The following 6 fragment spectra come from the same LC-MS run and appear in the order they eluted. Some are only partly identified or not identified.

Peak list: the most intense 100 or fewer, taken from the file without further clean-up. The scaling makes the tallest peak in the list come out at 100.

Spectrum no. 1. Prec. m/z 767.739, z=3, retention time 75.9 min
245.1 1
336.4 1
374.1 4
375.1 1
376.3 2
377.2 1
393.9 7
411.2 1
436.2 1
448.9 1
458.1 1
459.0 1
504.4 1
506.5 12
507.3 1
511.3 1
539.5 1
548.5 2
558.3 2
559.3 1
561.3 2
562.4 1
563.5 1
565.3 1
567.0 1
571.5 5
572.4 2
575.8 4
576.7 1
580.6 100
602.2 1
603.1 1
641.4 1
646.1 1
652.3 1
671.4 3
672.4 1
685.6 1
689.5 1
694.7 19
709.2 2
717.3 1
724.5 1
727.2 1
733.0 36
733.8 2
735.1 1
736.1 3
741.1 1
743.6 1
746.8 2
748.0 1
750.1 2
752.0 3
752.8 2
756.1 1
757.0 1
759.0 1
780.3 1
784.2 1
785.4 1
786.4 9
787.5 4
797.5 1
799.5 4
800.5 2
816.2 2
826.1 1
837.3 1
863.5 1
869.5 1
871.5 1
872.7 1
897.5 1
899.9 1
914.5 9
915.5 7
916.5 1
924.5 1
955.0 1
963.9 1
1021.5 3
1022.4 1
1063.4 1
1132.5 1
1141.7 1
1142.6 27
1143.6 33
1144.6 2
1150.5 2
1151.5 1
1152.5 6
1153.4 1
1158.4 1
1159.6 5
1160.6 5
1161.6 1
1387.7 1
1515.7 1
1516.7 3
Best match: [+229.1629]-QTVIQDPMPM[+15.9949]EPQGQK[+229.1629]
Est. probability: 95%
Theoretical neutral mass: 2300.1910 Da | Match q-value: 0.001 | Organism: Homo sapiens | Residues the ladder does not order: Q1-V3, P9-E11, P12-Q13, G14-Q15
Peaks accounted for: 376.3 is y1; 377.2 is y1 isotope; 393.9 is y5^2; 506.5 is b7^2; 558.3 is b3; 559.3 is b3 isotope; 561.3 is y3; 562.4 is y3 isotope; 580.6 is y8^2; 671.4 is b4; 672.4 is b4 isotope; 694.7 is y10^2; 752.0 is y11^2; 786.4 is y5; 787.5 is y5 isotope; 799.5 is b5; 800.5 is b5 isotope; 914.5 is b6; 1142.6 is b8; 1159.6 is y8

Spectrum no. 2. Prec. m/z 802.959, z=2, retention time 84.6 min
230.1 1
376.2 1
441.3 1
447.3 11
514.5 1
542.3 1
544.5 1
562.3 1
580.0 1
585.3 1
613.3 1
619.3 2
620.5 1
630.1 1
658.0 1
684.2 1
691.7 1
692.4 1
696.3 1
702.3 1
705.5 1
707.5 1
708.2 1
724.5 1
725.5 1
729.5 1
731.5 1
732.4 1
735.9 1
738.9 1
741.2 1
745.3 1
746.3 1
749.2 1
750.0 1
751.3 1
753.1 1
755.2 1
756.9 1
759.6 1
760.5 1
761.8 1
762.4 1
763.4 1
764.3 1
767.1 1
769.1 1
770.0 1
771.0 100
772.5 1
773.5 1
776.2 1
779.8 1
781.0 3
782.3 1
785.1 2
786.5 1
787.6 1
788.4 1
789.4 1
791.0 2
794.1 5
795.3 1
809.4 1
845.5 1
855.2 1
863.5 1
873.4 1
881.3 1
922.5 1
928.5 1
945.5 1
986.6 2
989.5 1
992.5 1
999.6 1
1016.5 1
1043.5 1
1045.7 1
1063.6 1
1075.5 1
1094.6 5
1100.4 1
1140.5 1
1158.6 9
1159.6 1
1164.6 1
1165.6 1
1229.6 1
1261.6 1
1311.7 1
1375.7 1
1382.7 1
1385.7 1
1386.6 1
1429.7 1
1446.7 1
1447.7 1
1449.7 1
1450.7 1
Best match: [+229.1629]-PNTAM[+15.9949]LLGDAK[+229.1629]
Est. probability: 99%
Theoretical neutral mass: 1603.9009 Da | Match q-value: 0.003 | Organism: Homo sapiens | Residues the ladder does not order: P1-L7, G8-D9, A10-K11
Peaks accounted for: 447.3 is y2; 619.3 is y4; 794.1 is precursor-H2O^2; 1158.6 is b9; 1159.6 is b9 isotope

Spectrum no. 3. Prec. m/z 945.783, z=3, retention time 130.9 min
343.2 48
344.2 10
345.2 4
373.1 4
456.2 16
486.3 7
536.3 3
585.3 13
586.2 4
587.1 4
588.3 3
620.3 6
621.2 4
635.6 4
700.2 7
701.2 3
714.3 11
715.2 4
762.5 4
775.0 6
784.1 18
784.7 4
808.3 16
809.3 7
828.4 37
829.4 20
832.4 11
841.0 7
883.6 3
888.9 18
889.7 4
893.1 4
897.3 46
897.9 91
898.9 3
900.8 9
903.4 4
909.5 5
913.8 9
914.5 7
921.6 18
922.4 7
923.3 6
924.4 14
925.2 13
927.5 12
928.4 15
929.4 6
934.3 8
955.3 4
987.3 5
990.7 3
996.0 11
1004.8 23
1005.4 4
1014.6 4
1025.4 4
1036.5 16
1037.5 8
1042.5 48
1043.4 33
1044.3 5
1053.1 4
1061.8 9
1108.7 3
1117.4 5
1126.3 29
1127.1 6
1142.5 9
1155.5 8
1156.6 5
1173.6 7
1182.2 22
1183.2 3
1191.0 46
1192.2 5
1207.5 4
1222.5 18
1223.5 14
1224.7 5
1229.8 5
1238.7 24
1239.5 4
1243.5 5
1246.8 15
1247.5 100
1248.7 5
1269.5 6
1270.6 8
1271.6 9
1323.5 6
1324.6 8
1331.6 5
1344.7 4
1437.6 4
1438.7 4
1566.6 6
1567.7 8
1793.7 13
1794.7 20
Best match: [+229.1629]-EFNGMIN[+0.9840]GETNENIDVNEELPAR
Est. probability: 85%
Other candidates: [+229.1629]-EFN[+0.9840]GMINGETNENIDVNEELPAR, probability 10%
These differ only in where the modification sits.
Theoretical neutral mass: 2834.3232 Da | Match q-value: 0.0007 | Organism: Homo sapiens | Residues the ladder does not order: E1-N3, G4-M5, I6-N7, G8-E9, P21-R23
Peaks accounted for (top candidate): 343.2 is y3; 456.2 is y4; 585.3 is y5; 586.2 is y5 isotope; 620.3 is b3; 714.3 is y6; 715.2 is y6 isotope; 784.1 is b12^2; 808.3 is b5; 809.3 is b5 isotope; 828.4 is y7; 829.4 is y7 isotope; 841.0 is b13^2; 888.9 is b14-H2O^2 or b14-NH3^2; 897.3 is b14^2; 900.8 is y16^2; 903.4 is b6-H2O; 909.5 is y8-H2O; 927.5 is y8; 1004.8 is b16^2; 1014.6 is y18^2; 1025.4 is y9-NH3; 1036.5 is b7; 1037.5 is b7 isotope; 1042.5 is y9; 1043.4 is y9 isotope; 1061.8 is b17^2; 1108.7 is y20^2; 1126.3 is b18^2; 1155.5 is y10; 1191.0 is b19^2; 1222.5 is b9; 1223.5 is b9 isotope; 1247.5 is b20^2; 1323.5 is b10; 1437.6 is b11; 1566.6 is b12; 1793.7 is b14

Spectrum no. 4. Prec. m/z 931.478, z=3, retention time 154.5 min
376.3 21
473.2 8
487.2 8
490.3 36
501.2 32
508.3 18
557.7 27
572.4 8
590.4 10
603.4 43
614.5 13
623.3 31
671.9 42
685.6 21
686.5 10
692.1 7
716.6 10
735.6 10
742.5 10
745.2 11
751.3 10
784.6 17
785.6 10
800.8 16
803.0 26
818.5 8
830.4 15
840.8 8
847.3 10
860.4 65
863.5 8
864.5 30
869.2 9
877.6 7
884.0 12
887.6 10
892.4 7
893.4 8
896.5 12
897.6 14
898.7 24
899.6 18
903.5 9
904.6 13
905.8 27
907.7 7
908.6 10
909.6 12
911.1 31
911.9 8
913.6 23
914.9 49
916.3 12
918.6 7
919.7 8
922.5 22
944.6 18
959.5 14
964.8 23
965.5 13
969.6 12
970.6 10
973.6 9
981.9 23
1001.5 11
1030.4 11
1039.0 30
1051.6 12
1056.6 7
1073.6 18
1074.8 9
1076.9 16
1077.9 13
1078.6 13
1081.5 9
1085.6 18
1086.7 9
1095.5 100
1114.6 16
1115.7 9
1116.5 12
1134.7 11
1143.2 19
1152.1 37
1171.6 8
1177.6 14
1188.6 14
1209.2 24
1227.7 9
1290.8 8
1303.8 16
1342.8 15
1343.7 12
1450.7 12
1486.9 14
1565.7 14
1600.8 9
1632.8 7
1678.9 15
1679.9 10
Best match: [+229.1629]-YDN[+0.9840]QIHIIDFDDENNIINK[+229.1629]
Est. probability: 98%
Theoretical neutral mass: 2791.4070 Da | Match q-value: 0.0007 | Organism: Homo sapiens | Residues the ladder does not order: Y1-D2, Q4-I5
Peaks accounted for: 376.3 is y1; 490.3 is y2; 501.2 is b6^2; 508.3 is b2; 603.4 is y3; 614.5 is b8^2; 623.3 is b3; 671.9 is b9^2; 716.6 is y4; 803.0 is b11^2; 830.4 is y5; 860.4 is b12^2; 864.5 is b5; 896.5 is y13^2; 944.6 is y6; 965.5 is y14^2; 981.9 is b14^2; 1001.5 is b6; 1039.0 is b15^2; 1056.6 is y7-NH3; 1073.6 is y7; 1074.8 is y7 isotope; 1085.6 is y16^2; 1095.5 is b16^2; 1114.6 is b7; 1115.7 is b7 isotope; 1143.2 is y17^2 or b17-H2O^2; 1152.1 is b17^2; 1171.6 is y8-NH3; 1188.6 is y8; 1209.2 is b18^2; 1227.7 is b8; 1303.8 is y9; 1342.8 is b9; 1343.7 is b9 isotope; 1450.7 is y10; 1565.7 is y11; 1678.9 is y12; 1679.9 is y12 isotope

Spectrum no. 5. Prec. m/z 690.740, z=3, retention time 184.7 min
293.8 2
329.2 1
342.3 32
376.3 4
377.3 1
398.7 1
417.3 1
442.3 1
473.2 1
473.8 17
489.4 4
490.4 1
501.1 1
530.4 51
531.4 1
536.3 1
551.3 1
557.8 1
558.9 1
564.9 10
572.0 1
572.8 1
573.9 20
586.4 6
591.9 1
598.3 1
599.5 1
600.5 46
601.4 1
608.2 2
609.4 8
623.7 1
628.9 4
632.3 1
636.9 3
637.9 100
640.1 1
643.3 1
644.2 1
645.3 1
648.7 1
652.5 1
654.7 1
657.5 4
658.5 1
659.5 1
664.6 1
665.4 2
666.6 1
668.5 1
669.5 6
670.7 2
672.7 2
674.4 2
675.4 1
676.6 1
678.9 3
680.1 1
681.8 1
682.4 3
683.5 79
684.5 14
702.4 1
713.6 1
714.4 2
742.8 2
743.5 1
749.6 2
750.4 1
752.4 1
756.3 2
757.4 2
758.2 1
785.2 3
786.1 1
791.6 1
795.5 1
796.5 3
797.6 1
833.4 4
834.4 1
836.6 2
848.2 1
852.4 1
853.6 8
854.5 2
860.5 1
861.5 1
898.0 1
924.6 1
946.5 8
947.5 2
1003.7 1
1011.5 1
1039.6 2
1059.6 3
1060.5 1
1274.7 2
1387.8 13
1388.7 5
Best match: [+229.1629]-AS[+27.9949]TNAMLISAGLPPLK[+229.1629]
Est. probability: 45%
Other candidates: [+229.1629]-AST[+27.9949]NAMLISAGLPPLK[+229.1629], probability 20%
These differ only in where the modification sits.
Peaks accounted for (top candidate): 342.3 is y4^2; 376.3 is y1; 377.3 is y1 isotope; 473.8 is b7^2; 489.4 is y2; 490.4 is y2 isotope; 530.4 is b8^2; 564.9 is b9-H2O^2; 573.9 is b9^2; 586.4 is y3; 600.5 is b10-H2O^2; 609.4 is b10^2; 628.9 is b11-H2O^2; 637.9 is b11^2; 683.5 is y4; 684.5 is y4 isotope; 742.8 is b13^2; 796.5 is y5; 797.6 is y5 isotope; 833.4 is b6; 834.4 is b6 isotope; 853.6 is y6; 854.5 is y6 isotope; 946.5 is b7; 947.5 is b7 isotope; 1059.6 is b8; 1060.5 is b8 isotope; 1387.8 is b12; 1388.7 is b12 isotope

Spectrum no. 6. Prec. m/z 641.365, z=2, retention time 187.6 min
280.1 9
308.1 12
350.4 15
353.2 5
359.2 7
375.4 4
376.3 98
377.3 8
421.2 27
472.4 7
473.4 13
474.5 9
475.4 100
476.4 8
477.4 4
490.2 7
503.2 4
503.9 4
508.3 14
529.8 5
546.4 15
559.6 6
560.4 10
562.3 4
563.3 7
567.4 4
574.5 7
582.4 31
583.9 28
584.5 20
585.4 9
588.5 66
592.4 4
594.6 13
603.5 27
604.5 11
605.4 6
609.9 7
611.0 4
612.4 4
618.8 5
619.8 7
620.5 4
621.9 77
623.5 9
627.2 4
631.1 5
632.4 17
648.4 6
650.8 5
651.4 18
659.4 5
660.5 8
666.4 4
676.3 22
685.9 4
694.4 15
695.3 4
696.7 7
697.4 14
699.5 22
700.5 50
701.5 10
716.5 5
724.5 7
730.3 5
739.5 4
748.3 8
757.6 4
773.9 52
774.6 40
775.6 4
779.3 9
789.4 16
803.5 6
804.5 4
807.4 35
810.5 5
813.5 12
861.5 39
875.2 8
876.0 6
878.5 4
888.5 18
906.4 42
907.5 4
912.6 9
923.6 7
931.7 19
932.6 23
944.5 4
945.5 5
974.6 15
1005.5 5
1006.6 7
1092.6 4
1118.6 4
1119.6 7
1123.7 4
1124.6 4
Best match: C[+57.0215]FLSWLVK[+229.1629]
Est. probability: 99%
Theoretical neutral mass: 1280.7154 Da | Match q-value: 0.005 | Organism: Homo sapiens | Residues the ladder does not order: C1-F2
Peaks accounted for: 280.1 is a2; 308.1 is b2; 376.3 is y1; 377.3 is y1 isotope; 421.2 is b3; 475.4 is y2; 476.4 is y2 isotope; 490.2 is b4-H2O; 508.3 is b4; 588.5 is y3; 632.4 is precursor-H2O^2; 666.4 is a5; 676.3 is b5-H2O; 694.4 is b5; 695.3 is b5 isotope; 757.6 is y4-NH3; 774.6 is y4; 775.6 is y4 isotope; 789.4 is b6-H2O; 807.4 is b6; 861.5 is y5; 878.5 is a7; 888.5 is b7-H2O; 906.4 is b7; 907.5 is b7 isotope; 974.6 is y6

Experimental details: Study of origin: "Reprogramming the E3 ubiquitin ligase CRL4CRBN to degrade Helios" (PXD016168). In terms of species, the sample is from Homo sapiens. Conditions of this sample: run type: fraction series; strain: Jurkat; material: cells; health: T-cell acute lymphoblastic leukemia cell line; time: 4 hours; tmt channels: vehicle (DMSO) x3, ALV1 1 µM, ALV2 1 µM; fraction: 2. The digestion used trypsin. The mass spectrometer used was Orbitrap Fusion Lumos, with CID as the fragmentation method. Expect fragment mass errors of up to 0.5 m/z.